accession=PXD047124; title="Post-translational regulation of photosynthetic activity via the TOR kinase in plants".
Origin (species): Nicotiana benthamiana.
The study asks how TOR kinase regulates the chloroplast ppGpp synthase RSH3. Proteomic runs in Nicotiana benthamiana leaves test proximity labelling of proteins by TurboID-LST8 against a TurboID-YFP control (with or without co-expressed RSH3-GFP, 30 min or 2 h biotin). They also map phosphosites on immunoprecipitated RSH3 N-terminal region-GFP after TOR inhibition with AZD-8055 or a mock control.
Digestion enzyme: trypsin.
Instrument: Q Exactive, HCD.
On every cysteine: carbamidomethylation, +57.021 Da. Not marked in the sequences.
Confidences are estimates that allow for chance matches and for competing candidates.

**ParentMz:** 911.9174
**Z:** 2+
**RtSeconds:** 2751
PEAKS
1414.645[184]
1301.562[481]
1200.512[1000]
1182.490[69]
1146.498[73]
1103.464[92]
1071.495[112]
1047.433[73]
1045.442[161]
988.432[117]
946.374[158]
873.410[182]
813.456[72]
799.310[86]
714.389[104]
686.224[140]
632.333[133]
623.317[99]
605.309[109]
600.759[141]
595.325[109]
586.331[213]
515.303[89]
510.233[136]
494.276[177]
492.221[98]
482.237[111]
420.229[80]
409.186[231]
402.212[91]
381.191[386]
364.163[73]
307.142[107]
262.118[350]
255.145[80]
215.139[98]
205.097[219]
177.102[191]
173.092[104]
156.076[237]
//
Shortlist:
  GFGFITPDDGGEDLFVH, secure
Modifications: none | Monoisotopic mass: 1821.8210 Da | Mass error: -0.4 ppm | Explained intensity: 65% | Bond coverage: 11 of 16 | Peptide ends: one end was not made by the enzyme | Order not fixed by the main ion series: G1-F2, G10-L14
Fragment matches: {"y1": 156.08, "y2": 255.15, "y3": 402.21, "y8": 873.41, "y9": 988.43, "y10": 1103.46, "y11": 1200.51, "y11 2+": 600.76, "y12": 1301.56, "y13": 1414.65, "b2": 205.10, "b3": 262.12, "b4": 409.19, "b6": 623.32, "b6-H2O": 605.31, "a2": 177.10, "a4": 381.19, "a6": 595.33, "internal IT": 215.14}